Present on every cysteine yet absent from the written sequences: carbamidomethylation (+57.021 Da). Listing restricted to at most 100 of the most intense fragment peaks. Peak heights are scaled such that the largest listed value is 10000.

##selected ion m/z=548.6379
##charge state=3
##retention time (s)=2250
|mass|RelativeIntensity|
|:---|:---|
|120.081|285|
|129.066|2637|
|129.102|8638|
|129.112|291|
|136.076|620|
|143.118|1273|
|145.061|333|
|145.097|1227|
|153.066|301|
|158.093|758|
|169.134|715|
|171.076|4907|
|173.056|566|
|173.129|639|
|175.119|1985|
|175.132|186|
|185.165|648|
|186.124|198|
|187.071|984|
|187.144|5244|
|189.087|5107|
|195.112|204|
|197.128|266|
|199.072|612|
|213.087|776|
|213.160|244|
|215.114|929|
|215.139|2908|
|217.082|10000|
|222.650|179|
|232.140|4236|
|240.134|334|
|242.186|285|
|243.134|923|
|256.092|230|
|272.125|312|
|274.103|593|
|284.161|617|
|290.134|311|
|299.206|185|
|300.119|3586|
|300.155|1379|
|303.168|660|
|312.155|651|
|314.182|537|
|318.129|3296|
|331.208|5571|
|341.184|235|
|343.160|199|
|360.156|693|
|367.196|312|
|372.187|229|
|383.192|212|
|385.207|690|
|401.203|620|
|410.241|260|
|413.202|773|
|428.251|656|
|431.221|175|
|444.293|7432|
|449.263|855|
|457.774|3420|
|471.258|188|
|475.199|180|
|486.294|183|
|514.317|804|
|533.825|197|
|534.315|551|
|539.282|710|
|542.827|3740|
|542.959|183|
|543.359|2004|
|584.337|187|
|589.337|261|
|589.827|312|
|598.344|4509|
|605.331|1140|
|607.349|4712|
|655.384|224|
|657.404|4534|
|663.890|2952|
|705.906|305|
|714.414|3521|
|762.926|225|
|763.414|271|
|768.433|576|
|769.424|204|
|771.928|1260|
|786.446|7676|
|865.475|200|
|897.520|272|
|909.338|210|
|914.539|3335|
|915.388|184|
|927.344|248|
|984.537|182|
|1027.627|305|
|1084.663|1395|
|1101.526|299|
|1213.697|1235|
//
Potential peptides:
* TDTLEGLKENVIVGR - 0.99
Mods: none | Formula: C70H122N20O25 | Calculated mass: 1642.8890 Da | Explained intensity: 76% | From protein: DNA-directed RNA polymerase subunit beta' (rpoC, Q9AAU1) | Position in protein: 1337-1351 | Taxon: Caulobacter vibrioides | Measured neutral mass: 1642.892 Da | Residues whose order the peaks leave open: none
Labelled peaks:
129.112 → imm R
158.093 → y1-NH3+
175.119 → y1+
185.165 → VI-CO internal
187.071 → EG internal
187.144 → TL-CO internal
189.087 → a2+
197.128 → TL-H2O internal
199.072 → b2-H2O+
213.160 → VI internal
215.114 → y2-NH3+
215.139 → TL internal
217.082 → b2+
222.650 → y4++
232.140 → y2+
242.186 → LK internal
243.134 → LE internal
290.134 → a3+
299.206 → GLK internal
300.119 → b3-H2O+
300.155 → LEG internal
314.182 → y3-NH3+
318.129 → b3+
331.208 → y3+
343.160 → ENV internal
372.187 → KEN internal
401.203 → TLEG internal
413.202 → b4-H2O+
428.251 → EGLK internal
444.293 → y4+
449.263 → y8-NH3++
457.774 → y8++
471.258 → KENV internal
514.317 → y9++
533.825 → y10-H2O++
534.315 → y10-NH3++
542.827 → y10++
542.959 → precursor-NH3+++
543.359 → y5+
598.344 → y11-H2O++
607.349 → y11++
655.384 → y12-NH3++
657.404 → y6+
663.890 → y12++
705.906 → y13-NH3++
714.414 → y13++
762.926 → y14-H2O++
763.414 → y14-NH3++
768.433 → y7-H2O+
769.424 → y7-NH3+
771.928 → y14++
786.446 → y7+
897.520 → y8-NH3+
914.539 → y8+
1027.627 → y9+
1213.697 → y11+

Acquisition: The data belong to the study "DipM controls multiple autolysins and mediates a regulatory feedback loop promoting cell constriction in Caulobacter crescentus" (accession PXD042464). Species: Caulobacter vibrioides. The study maps protein interaction partners of the cell-division regulator DipM and its autolysin targets in Caulobacter crescentus by crosslinking co-immunoprecipitation and mass spectrometry. These runs belong to the SdpA-FLAG bait experiment, in which the FLAG-tagged lytic transglycosylase SdpA is compared with an untagged SdpA control strain. The sample: strain: NA1000 derivative; material: cells; extract: anti-FLAG co-immunoprecipitation after formaldehyde crosslinking. The protease used was trypsin. Run on Q Exactive Plus, fragmented with HCD.